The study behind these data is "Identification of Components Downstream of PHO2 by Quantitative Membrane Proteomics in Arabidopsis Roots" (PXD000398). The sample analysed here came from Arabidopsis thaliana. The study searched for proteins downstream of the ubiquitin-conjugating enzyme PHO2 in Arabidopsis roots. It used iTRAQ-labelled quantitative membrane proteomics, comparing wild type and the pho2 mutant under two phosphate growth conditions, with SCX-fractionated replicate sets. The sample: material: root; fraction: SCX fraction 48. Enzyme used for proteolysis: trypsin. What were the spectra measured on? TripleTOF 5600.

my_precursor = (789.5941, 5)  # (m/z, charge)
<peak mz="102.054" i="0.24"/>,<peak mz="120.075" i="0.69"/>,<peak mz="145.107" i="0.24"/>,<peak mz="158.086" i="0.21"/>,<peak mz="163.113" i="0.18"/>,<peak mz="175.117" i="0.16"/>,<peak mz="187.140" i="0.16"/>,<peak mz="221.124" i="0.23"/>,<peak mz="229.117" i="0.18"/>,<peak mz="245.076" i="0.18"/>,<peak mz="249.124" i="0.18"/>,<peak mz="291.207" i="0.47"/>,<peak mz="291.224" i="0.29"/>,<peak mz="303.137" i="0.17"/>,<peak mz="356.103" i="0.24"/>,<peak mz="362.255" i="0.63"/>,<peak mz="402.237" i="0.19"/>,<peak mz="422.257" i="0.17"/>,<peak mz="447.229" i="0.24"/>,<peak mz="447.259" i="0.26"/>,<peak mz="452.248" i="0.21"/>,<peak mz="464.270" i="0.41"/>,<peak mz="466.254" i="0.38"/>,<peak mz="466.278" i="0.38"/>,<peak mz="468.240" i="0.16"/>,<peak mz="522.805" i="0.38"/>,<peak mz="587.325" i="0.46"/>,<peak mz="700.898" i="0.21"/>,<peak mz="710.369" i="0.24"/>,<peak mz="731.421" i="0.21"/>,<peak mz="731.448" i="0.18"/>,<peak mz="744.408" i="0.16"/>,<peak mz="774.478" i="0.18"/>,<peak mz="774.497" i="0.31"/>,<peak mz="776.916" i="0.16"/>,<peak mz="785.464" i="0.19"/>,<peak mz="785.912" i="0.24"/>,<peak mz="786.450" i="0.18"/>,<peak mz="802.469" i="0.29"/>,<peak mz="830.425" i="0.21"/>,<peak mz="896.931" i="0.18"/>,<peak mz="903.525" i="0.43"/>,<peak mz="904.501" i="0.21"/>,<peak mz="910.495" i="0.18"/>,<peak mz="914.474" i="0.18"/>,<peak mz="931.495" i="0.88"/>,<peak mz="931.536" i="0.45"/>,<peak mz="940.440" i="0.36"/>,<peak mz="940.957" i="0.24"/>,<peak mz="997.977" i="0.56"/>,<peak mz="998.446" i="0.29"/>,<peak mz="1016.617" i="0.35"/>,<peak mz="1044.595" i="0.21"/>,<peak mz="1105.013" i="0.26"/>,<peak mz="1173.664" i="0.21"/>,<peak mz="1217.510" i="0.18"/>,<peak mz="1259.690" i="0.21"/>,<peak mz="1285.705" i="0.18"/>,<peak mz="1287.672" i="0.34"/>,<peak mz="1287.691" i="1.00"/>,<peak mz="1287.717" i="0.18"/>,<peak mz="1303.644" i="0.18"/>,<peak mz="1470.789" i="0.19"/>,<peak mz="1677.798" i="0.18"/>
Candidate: [iTRAQ4plex]-YRPLGAELENLSTFTLDSDEEDEVREESNVAK[iTRAQ4plex] - 0.90
Calculated monoisotopic mass: 3942.9214 Da
Measured neutral mass: 3942.934 Da
Order not fixed by the main ion series: Y1-R2, P3-G5, T13-F14, T15-D17, D22-V30, A31-K32
Marked peaks:
362.255,y2
710.369,y11 2+
1677.798,y13
896.931,y14 2+
940.440,y15 2+
1105.013,y18 2+
464.270,b2
731.421,b5
802.469,b6
931.495,b7
466.254,b7 2+
1044.595,b8
522.805,b8 2+
587.325,b9 2+
1287.691,b10
700.898,b11 2+
744.408,b12 2+
1287.672,y10-NH3
914.474,b7-NH3
1470.789,b12-NH3
785.912,b13-H2O 2+
774.478,a6
903.525,a7
1259.690,a10
229.117,LD internal
245.076,DE internal
249.124,TF internal
102.054,imm E